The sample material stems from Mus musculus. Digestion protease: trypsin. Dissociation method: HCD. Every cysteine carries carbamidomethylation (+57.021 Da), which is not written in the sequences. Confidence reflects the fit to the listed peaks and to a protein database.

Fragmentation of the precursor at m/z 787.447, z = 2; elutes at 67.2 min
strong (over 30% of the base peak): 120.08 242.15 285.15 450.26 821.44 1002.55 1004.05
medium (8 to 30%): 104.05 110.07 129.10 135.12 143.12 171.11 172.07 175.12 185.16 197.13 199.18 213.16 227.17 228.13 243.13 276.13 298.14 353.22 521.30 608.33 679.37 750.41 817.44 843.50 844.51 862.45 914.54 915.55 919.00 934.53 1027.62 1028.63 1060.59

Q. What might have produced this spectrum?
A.
1. GNLLELLAAASAPAEK[Label:13C(6)] (near certain)

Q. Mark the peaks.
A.
- y4, 450.26
- y5, 521.30
- y6, 608.33
- y7, 679.37
- y8, 750.41
- y9, 821.44
- y10, 934.53
- b2, 172.07
- b3, 285.15
- y1-H2O, 135.12
- internal-PAE, 298.14

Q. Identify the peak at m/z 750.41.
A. The peak at m/z 750.41 is y8: the last 8 residues (AASAPAEK), charge 1+.